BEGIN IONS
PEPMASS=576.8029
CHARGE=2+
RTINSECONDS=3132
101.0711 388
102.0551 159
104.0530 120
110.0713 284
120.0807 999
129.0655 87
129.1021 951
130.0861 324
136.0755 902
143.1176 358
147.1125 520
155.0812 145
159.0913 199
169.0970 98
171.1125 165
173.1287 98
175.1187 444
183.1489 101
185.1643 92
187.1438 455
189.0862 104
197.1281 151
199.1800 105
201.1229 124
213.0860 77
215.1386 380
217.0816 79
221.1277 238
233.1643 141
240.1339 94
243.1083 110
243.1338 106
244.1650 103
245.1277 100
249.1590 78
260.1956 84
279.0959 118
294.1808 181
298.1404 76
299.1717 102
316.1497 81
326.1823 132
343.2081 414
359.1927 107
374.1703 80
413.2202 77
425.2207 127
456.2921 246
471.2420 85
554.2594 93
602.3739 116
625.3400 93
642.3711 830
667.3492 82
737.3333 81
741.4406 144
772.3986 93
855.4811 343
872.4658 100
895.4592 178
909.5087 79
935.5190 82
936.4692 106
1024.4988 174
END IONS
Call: KEDLLEMFK
Certainty: 0.99
Modified residues: none; Elemental formula: C52H85N11O16S; Calculated mass: 1151.5896 Da; Precursor mass error: +1.4 ppm; Cleavages seen: 7 of 8; Measured neutral mass: 1151.591 Da; Termini: one end was not made by the enzyme; Residues whose order the peaks leave open: D3-L4
Interpreted peaks: {"imm E": 102.06, "imm M": 104.05, "imm F": 120.08, "y1-H2O": 129.10, "y1-NH3": 130.09, "y1": 147.11, "b2-H2O": 240.13, "y2": 294.18, "y3": 425.22, "int. EDLL": 471.24, "y4": 554.26, "y5": 667.35, "y7": 895.46, "y8": 1024.50}

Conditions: Recorded for this sample: organism: Halichondria panicea; material: dissociated sponge cells. Protease used: trypsin. Instrument: Q Exactive Plus; fragmentation: HCD.